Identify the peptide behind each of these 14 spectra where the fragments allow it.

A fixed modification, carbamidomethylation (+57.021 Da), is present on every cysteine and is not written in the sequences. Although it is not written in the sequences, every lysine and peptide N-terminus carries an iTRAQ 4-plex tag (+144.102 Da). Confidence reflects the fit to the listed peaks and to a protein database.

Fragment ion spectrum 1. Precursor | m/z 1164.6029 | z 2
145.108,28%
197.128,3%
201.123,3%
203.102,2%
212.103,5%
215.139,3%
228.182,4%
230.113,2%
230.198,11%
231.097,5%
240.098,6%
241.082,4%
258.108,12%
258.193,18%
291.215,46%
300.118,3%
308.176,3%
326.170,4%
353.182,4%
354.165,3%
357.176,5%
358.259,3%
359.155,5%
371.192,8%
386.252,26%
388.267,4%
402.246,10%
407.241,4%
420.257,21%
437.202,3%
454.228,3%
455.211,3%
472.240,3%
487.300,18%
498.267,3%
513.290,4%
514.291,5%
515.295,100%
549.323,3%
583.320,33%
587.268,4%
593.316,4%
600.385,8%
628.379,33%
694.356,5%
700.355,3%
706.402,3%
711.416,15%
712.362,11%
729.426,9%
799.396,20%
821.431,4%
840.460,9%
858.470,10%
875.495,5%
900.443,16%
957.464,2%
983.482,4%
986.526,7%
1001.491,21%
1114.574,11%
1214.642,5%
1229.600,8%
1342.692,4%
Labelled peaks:
ion	m/z
intact tag	145.108
internal IT-H2O	197.128
internal TT	203.102
internal IT	215.139
internal QE-CO	230.113
a1	230.198
internal TE	231.097
internal QE-H2O	240.098
internal QE	258.108
b1	258.193
y1	291.215
internal QEI-H2O	353.182
internal QLD	357.176
a2	358.259
internal TEQ	359.155
internal QEI	371.192
b2	386.252
y2-H2O	402.246
y2	420.257
internal QEIT	472.240
a3	487.300
b3-NH3	498.267
b3	515.295
y3	583.320
a4	600.385
b4	628.379
y4-H2O	694.356
b5-H2O	711.416
y4	712.362
b5	729.426
y5	799.396
b6-H2O	840.460
b6	858.470
y6	900.443
y7-H2O	983.482
b7	986.526
y7	1001.491
y8	1114.574
b9	1214.642
y9	1229.600
y10	1342.692
Likeliest peptide: IQEITEQLDITTSEYEK 99%
Modified residues: only the fixed ones; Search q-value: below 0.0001

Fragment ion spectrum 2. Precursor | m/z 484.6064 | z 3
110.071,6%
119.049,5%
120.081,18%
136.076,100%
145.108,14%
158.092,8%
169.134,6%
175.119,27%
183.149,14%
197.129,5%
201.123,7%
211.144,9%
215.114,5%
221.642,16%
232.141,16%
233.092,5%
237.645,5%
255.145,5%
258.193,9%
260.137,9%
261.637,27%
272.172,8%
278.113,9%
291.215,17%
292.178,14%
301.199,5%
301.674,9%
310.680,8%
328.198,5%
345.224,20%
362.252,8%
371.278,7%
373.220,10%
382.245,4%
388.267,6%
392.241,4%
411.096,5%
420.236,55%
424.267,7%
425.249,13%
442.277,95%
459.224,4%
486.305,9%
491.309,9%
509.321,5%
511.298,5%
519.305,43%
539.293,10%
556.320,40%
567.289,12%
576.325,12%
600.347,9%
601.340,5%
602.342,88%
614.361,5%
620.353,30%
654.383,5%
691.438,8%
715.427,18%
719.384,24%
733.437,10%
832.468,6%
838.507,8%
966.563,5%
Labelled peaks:
ion	m/z
imm F	120.081
imm Y	136.076
intact tag	145.108
y1-NH3	158.092
y1	175.119
internal PL-CO	183.149
internal VT	201.123
internal PL	211.144
y2-NH3	215.114
y4 2+	221.642
y2	232.141
internal YN	278.113
b1	292.178
y3-NH3	328.198
y3	345.224
a2	392.241
b2	420.236
y4-H2O	424.267
y4-NH3	425.249
y4	442.277
a3	491.309
b3	519.305
y5-NH3	539.293
y5	556.320
b4-H2O	602.342
b4	620.353
b5-H2O	715.427
y6	719.384
b5	733.437
y7	832.468
Likeliest peptide: FQVTLYNPLGR 99%
Modified residues: only the fixed ones; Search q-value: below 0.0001

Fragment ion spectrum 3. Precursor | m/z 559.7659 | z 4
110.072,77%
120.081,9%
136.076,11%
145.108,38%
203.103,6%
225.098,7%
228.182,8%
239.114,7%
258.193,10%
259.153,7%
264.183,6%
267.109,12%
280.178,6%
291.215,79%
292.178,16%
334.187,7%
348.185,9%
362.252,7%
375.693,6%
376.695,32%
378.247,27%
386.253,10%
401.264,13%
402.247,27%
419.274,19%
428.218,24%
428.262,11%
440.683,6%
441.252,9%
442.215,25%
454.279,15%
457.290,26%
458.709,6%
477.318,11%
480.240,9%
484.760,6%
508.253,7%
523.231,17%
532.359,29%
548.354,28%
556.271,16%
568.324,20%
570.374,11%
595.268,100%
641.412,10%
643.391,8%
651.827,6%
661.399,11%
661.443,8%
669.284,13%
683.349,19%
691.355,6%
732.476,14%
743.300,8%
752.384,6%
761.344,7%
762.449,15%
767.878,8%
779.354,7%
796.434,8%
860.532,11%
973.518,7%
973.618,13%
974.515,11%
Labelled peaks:
ion	m/z
imm H	110.072
imm F	120.081
imm Y	136.076
intact tag	145.108
internal SH	225.098
internal HT	239.114
a1	264.183
internal HE	267.109
y1	291.215
b1	292.178
y2-H2O	401.264
y2-NH3	402.247
y2	419.274
y6-H2O 2+	441.252
b7 2+	458.709
b3	480.240
b8 2+	523.231
y3	532.359
b4	595.268
y4-H2O	643.391
y9-H2O 2+	651.827
y4	661.399
b10 2+	669.284
internal PSHEYE	743.300
b6-H2O	761.344
y5	762.449
b6	779.354
Likeliest peptide: FMGDPSHEYEHTELQK 90%
Modified residues: only the fixed ones; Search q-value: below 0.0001

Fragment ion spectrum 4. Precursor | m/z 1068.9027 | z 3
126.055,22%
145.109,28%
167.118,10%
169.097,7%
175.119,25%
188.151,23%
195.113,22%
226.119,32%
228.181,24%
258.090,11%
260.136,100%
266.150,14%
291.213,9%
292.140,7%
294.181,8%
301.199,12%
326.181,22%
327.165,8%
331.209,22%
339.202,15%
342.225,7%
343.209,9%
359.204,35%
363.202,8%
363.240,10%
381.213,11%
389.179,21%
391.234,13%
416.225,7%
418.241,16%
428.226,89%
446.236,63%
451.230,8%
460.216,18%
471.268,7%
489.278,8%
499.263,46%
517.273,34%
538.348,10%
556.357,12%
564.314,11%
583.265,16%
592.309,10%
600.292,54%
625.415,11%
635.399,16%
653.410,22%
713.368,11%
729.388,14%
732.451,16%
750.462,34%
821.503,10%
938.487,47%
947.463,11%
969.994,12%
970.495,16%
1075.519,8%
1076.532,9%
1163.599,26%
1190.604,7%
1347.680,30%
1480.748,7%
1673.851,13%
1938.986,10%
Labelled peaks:
ion	m/z
intact tag	145.109
internal PP-CO	167.118
internal AP	169.097
y1	175.119
internal PP	195.113
internal QP	226.119
internal PC	258.090
b1	260.136
internal APP	266.150
y5-NH3 2+	292.140
internal PPV	294.181
y3-NH3	326.181
internal PTQ	327.165
a2	331.209
internal PQI	339.202
y3	343.209
b2	359.204
internal APPP	363.202
internal PPVS	381.213
internal PPPV	391.234
a3	418.241
b3-H2O	428.226
b3	446.236
internal PQPQ	451.230
a4	489.278
b4-H2O	499.263
b4	517.273
internal KPPA	538.348
internal PVSK	556.357
internal PQPQI	564.314
y5-NH3	583.265
internal PPAPTQ	592.309
y5	600.292
internal PPVSK	653.410
internal PPPVSK	750.462
y8	938.487
y18 2+	969.994
y18 2+ 13C	970.495
y10	1163.599
y12	1347.680
y15	1673.851
y18	1938.986
Likeliest peptide: DVSAPPPVSKPPAPTQPSPQPQIPCPAR 90%
Modified residues: only the fixed ones; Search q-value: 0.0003

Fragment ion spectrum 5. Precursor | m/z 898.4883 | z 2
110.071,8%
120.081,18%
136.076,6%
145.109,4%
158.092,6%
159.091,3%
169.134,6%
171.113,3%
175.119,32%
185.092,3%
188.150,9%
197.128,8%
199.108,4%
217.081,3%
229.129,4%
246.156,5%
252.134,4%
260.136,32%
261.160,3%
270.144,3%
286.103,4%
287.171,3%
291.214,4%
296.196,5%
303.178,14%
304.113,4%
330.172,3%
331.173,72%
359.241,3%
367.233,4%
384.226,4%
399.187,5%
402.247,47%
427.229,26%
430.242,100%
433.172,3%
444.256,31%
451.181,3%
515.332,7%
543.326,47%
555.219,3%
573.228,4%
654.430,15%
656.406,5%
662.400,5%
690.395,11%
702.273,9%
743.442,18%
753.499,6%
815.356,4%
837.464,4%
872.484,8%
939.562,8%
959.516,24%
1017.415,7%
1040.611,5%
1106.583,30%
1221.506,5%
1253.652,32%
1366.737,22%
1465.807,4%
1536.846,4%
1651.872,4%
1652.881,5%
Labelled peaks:
ion	m/z
imm F	120.081
intact tag	145.109
y1-NH3	158.092
internal VP-CO	169.134
internal AV	171.113
y1	175.119
internal VP	197.128
internal PT	199.108
internal SE	217.081
y2-NH3	229.129
y2	246.156
internal PTA-H2O	252.134
b1	260.136
internal LF	261.160
internal PTA	270.144
internal SES-H2O	286.103
a2	303.178
internal SES	304.113
b2	331.173
a3	402.247
y4-NH3	427.229
b3	430.242
y4	444.256
internal FSES	451.181
a4	515.332
b4	543.326
y6	656.406
a5	662.400
b5	690.395
y7	743.442
b6	837.464
y8	872.484
y9	959.516
y10	1106.583
b10	1253.652
y12	1366.737
y13	1465.807
y14	1536.846
Likeliest peptide: DAVLFFSESLVPTAR 99%
Modified residues: only the fixed ones; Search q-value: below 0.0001

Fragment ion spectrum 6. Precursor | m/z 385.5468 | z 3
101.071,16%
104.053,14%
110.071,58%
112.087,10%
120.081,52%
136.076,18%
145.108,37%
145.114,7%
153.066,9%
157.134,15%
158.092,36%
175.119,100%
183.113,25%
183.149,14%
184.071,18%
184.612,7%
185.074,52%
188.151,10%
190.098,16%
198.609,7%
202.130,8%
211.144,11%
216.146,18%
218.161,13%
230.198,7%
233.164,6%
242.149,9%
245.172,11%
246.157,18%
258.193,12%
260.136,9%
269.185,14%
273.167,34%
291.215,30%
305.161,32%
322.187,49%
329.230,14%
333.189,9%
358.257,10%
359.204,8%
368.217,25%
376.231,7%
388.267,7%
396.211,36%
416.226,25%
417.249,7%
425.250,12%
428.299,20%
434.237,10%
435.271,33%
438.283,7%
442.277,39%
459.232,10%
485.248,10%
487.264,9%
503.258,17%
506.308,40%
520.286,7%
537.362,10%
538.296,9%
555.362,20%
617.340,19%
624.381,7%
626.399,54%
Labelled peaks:
ion	m/z
imm Q	101.071
imm R-NH3	112.087
imm F	120.081
intact tag	145.108
y1-NH3	158.092
y1	175.119
a1	218.161
b1	246.157
y2-NH3	305.161
y2	322.187
b2	333.189
b3-H2O	416.226
b3	434.237
y3	435.271
b4-H2O	503.258
y4	506.308
y5-NH3	617.340
Likeliest peptide: TSTSQAIFR 99%
Modified residues: only the fixed ones; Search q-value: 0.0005

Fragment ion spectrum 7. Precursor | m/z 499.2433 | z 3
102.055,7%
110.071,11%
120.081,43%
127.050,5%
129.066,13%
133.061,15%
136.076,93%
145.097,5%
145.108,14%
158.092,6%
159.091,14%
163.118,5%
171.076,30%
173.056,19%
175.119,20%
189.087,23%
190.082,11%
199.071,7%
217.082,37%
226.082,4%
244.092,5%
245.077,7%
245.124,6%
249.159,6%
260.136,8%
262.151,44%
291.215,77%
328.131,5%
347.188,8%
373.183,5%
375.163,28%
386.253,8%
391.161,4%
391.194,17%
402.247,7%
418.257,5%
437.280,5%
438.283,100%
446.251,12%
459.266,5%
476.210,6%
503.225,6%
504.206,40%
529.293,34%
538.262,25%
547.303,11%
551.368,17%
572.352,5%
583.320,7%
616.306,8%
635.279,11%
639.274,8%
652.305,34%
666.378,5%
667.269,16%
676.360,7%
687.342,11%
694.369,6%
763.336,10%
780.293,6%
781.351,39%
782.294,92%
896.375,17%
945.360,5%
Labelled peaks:
ion	m/z
imm E	102.055
imm F	120.081
imm Y	136.076
intact tag	145.108
internal DE-CO	217.082
internal DE	245.077
b1	260.136
y1	291.215
b2	375.163
y2	438.283
a3	476.210
b3	504.206
y3	551.368
a4	639.274
b4	667.269
b5	782.294
b6	945.360
Likeliest peptide: DDEYDYLFK 99%
Modified residues: only the fixed ones; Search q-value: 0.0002

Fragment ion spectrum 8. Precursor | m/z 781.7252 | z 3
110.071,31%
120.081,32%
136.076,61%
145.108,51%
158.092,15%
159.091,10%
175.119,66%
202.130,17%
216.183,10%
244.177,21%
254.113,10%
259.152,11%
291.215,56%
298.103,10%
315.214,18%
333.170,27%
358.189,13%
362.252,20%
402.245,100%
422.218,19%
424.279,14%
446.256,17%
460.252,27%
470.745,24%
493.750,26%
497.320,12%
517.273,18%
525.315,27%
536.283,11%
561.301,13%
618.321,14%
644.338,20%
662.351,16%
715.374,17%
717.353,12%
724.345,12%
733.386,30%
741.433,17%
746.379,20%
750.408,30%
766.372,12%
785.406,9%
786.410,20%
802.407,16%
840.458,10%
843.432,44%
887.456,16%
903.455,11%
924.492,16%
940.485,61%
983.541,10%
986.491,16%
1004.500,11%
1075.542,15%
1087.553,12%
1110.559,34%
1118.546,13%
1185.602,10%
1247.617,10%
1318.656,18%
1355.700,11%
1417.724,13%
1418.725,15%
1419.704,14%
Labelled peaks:
ion	m/z
imm F	120.081
imm Y	136.076
intact tag	145.108
y1-NH3	158.092
y1	175.119
y8 2+	422.218
b3	460.252
y9 2+	470.745
y4	517.273
b4	561.301
y5	618.321
b5-H2O	644.338
b5	662.351
b6-H2O	715.374
b6	733.386
y7	746.379
b7-H2O	802.407
y8	843.432
b8-H2O	903.455
y9	940.485
b9-H2O	1004.500
b10-H2O	1075.542
y10	1087.553
Likeliest peptide: SLDTTASTTAYFPPGATLNDR 99%
Modified residues: only the fixed ones; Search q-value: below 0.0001

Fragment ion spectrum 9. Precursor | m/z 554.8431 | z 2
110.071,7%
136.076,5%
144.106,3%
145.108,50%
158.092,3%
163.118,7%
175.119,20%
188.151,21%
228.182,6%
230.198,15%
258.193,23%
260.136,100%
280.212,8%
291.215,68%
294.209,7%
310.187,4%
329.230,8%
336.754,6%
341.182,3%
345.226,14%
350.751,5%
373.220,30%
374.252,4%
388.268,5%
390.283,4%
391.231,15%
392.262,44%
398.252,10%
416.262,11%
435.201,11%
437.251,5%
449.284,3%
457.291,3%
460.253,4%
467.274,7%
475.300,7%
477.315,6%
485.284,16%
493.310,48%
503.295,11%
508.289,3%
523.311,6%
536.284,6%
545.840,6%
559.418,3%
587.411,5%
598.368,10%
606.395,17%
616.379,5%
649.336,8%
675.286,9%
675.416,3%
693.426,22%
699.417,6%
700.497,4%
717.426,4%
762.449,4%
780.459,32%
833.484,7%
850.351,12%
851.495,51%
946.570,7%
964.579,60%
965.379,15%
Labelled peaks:
ion	m/z
intact tag	145.108
a1	230.198
b1	258.193
y1	291.215
b2	329.230
y2-H2O	374.252
a3	388.268
y2	392.262
b3-H2O	398.252
b3	416.262
y3-H2O	475.300
b4-H2O	485.284
y3	493.310
b4	503.295
parent-H2O 2+	545.840
b5-H2O	598.368
y4	606.395
b5	616.379
y5-H2O	675.416
y5	693.426
b6-H2O	699.417
b6	717.426
y6-H2O	762.449
y6	780.459
y7-H2O	833.484
y7	851.495
Likeliest peptide: LASSLTTK 99%
Modified residues: only the fixed ones; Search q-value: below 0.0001

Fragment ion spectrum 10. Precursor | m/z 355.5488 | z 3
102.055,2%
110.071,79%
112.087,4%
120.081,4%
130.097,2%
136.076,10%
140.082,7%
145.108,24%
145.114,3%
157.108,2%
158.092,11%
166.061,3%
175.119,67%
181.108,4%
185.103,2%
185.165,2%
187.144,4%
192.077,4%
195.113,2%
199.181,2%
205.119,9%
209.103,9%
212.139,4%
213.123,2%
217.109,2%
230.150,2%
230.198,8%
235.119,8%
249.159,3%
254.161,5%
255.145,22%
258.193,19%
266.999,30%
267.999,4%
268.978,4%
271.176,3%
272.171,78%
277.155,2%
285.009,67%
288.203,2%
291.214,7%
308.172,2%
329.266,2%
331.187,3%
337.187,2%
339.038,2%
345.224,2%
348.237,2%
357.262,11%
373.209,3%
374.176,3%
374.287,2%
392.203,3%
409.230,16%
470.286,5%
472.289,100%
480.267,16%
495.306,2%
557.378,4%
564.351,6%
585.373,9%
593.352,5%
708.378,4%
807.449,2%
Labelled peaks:
ion	m/z
imm H	110.071
imm R-NH3	112.087
intact tag	145.108
y1-H2O	157.108
y1-NH3	158.092
y1	175.119
internal AH-CO	181.108
y3 2+	205.119
internal AH	209.103
a1	230.198
internal HP	235.119
y2-H2O	254.161
y2-NH3	255.145
b1	258.193
y2	272.171
a2	329.266
b2	357.262
y3-NH3	392.203
y3	409.230
b3	472.289
y4	480.267
a4	557.378
b4	585.373
y5	593.352
y6	708.378
y7	807.449
Likeliest peptide: IVDLAHPR 99%
Modified residues: only the fixed ones; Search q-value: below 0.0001

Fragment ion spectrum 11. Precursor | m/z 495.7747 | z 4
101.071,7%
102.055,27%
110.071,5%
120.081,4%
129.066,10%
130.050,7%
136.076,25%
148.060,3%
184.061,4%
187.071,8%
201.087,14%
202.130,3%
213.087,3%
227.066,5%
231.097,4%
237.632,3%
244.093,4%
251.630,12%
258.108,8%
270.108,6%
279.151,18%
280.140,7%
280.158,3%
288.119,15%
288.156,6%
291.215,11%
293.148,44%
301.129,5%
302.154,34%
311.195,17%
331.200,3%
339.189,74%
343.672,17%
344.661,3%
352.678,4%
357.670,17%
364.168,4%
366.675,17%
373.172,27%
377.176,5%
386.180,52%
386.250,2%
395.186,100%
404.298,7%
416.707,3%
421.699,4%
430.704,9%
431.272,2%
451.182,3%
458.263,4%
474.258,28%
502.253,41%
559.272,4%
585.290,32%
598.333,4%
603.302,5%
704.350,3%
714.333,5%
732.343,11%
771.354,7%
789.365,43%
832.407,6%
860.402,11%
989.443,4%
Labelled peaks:
ion	m/z
imm E	102.055
imm F	120.081
y1	291.215
y2	404.298
Likeliest peptide: DVTFSPATIEEELIK 60%

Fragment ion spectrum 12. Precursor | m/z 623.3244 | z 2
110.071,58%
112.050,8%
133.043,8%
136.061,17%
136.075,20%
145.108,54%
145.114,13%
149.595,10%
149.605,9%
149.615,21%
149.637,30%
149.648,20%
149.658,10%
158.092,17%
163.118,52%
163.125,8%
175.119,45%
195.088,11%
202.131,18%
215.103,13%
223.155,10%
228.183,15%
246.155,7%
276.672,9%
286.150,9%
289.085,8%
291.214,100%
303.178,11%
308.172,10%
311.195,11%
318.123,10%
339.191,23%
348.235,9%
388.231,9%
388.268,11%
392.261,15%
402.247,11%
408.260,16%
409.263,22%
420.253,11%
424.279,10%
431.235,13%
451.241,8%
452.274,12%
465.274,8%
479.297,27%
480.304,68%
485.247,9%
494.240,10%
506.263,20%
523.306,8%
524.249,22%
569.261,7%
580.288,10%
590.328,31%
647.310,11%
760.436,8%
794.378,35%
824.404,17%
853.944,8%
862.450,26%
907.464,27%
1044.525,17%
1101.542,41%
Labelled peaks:
ion	m/z
imm H	110.071
intact tag	145.108
y1-NH3	158.092
y1	175.119
b1	202.131
y2-NH3	286.150
y2	303.178
a2	311.195
b2	339.191
a3	424.279
y3	431.235
b3	452.274
y5	647.310
y6	794.378
y7	907.464
y8	1044.525
Likeliest peptide: GHLFSEQQR 99%
Modified residues: only the fixed ones; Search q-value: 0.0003

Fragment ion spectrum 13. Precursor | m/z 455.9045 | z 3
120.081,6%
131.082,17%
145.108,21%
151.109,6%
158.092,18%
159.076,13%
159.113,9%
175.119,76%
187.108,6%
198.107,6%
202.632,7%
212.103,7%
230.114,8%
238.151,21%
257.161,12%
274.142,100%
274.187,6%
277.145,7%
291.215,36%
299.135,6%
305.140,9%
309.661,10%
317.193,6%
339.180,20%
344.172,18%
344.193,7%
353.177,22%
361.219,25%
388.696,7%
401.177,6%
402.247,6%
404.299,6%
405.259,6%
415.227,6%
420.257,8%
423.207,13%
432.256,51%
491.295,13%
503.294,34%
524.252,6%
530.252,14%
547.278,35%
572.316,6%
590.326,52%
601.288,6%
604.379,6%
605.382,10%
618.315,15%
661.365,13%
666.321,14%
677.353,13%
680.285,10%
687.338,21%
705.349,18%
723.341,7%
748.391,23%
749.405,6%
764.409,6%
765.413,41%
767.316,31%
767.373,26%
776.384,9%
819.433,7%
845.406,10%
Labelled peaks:
ion	m/z
internal AS-CO	131.082
intact tag	145.108
b1 2+	151.109
y1-NH3	158.092
internal AS	159.076
internal SV-CO	159.113
y1	175.119
internal SV	187.108
internal ASA-H2O	212.103
internal ASA	230.114
y2-NH3	257.161
b3 2+	274.142
y2	274.187
b4 2+	309.661
b5-H2O 2+	344.172
y3-NH3	344.193
b5 2+	353.177
y3	361.219
b6 2+	388.696
b2-NH3	415.227
b7-H2O 2+	423.207
y5	503.294
y11-H2O 2+	524.252
b3-NH3	530.252
b3	547.278
y6-H2O	572.316
y6	590.326
b4-NH3	601.288
b4	618.315
y7	661.365
a5	677.353
b5-H2O	687.338
b5	705.349
y8	748.391
b6	776.384
y9	819.433
b7-H2O	845.406
Likeliest peptide: RMDASASAASVR 99%
Modified residues: only the fixed ones; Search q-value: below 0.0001

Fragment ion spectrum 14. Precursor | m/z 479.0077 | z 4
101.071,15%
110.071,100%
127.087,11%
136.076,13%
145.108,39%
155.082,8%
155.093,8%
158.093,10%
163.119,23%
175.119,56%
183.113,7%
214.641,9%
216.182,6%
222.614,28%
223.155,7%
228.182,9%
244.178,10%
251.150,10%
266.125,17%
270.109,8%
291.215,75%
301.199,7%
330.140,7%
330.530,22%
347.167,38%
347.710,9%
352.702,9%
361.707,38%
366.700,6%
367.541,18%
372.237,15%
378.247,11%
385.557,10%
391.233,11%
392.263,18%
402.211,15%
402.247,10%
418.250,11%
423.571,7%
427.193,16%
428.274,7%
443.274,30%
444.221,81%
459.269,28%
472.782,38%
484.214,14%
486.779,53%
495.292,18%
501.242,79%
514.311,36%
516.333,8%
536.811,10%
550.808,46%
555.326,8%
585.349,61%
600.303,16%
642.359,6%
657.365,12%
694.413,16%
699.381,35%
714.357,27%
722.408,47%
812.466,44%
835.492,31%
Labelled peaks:
ion	m/z
imm Q	101.071
imm H	110.071
internal GP-CO	127.087
intact tag	145.108
internal GP	155.082
y1-NH3	158.093
y1	175.119
a1	216.182
y4 2+	222.614
internal HI-CO	223.155
b1	244.178
internal HI	251.150
internal HQ	266.125
internal PGD	270.109
y3-NH3	330.140
y3	347.167
b6-H2O 2+	352.702
b6 2+	361.707
b9 3+	367.541
b2	372.237
b7 2+	418.250
y4-NH3	427.193
b3	443.274
y4	444.221
y5-NH3	484.214
b8 2+	486.779
y5	501.242
b4	514.311
b9 2+	550.808
b5	585.349
b11 2+	657.365
a6	694.413
y7	714.357
b6	722.408
b7	835.492
Likeliest peptide: VQAAAHIHQVNVGPGDR 90%
Modified residues: only the fixed ones; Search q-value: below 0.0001

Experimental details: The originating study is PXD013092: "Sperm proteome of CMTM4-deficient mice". Organism: Mus musculus. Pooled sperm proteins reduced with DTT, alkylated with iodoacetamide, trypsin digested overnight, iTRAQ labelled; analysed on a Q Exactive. The sample: material: sperm; itraq mix: Cmtm4 knockout and wild type. Proteins were proteolysed with trypsin. The instrument was Q Exactive.